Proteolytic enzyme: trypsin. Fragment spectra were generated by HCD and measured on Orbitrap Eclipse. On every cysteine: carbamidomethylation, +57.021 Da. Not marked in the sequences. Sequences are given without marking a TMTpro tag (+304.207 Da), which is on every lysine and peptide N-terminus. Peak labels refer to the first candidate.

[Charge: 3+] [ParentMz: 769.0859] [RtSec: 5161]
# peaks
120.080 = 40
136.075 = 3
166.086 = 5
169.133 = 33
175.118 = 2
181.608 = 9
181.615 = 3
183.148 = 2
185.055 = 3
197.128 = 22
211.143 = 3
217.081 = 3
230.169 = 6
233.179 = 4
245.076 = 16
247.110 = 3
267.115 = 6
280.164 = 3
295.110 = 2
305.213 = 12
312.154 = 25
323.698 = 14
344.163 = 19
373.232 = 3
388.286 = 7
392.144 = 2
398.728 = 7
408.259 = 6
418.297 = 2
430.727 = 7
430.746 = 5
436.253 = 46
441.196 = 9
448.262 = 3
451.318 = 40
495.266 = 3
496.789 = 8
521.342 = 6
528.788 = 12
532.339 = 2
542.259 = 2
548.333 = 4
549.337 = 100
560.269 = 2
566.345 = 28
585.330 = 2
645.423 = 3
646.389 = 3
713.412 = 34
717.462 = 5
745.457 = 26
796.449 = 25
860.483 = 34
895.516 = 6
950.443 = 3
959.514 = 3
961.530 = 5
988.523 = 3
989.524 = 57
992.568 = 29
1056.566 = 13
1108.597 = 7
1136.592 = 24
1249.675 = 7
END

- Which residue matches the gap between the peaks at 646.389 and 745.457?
  A residue mass of 99.068, that of valine (V), matches the observed gap of 99.068.

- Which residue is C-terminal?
  Residue: lysine (K).

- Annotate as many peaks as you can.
  - y1, 451.318
- y2, 566.345
- y3, 713.412
- y4 2+, 430.727
- y5, 959.514
- y6, 1056.566
- y6 2+, 528.788
- y7 2+, 585.330
- b1, 436.253
- b2, 549.337
- b3, 646.389
- b4, 745.457
- b5, 860.483
- b6, 989.524
- b7, 1136.592
- b8, 1249.675
- y2-H2O, 548.333
- y4-CH4SO, 796.449
- y4-CH4SO 2+, 398.728
- y5-CH4SO, 895.516
- y6-CH4SO, 992.568
- y6-CH4SO 2+, 496.789
- a1, 408.259
- a2, 521.342
- a4, 717.462
- a6, 961.530
- a7, 1108.597
- internal PV-CO, 169.133
- internal LP-CO, 183.148
- internal PV, 197.128
- internal LP, 211.143
- internal DE-CO, 217.081
- internal DE, 245.076
- internal VM(+15.99), 247.110
- internal M(+15.99)F-CO, 267.115
- internal M(+15.99)F, 295.110
- internal PVD, 312.154
- internal PVM(+15.99), 344.163
- internal DEF, 392.144
- internal PVDE, 441.196
- F immonium, 120.080
- cleaved tag, 305.213

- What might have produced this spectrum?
  - MLPVDEFLPVM(+15.99)FDK	very strong, 99%

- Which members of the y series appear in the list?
  y1, y2, y3, y4, y5, y6 and y7.

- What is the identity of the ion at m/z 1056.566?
  What appears at m/z 1056.566 is y6, namely the last 6 residues (PVMFDK), charge 1+.